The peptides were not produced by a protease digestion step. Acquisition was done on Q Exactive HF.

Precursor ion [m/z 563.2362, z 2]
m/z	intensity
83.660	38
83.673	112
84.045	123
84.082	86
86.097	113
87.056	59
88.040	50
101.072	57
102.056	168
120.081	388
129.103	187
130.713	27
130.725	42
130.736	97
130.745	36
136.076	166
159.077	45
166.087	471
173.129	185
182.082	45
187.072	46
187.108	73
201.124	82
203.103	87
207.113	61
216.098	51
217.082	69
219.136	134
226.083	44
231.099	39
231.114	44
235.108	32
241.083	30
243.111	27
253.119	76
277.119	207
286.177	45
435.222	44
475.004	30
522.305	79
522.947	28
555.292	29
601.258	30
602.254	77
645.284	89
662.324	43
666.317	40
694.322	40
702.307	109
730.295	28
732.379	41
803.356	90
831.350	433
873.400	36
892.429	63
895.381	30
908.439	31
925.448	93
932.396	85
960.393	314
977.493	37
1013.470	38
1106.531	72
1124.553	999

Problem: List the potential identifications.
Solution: TEREEGEEF - 0.98

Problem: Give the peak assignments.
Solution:
y1: 166.09
y7: 895.38
b2: 231.10
b5: 645.28
b6: 702.31
b7: 831.35
b8: 960.39
y2-H2O: 277.12
a2: 203.10
a7: 803.36
a8: 932.40
immonium E-H2O: 84.05
immonium E: 102.06
immonium F: 120.08

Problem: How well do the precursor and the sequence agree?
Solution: Against the calculated m/z of 563.2384, the error is -3.9 ppm.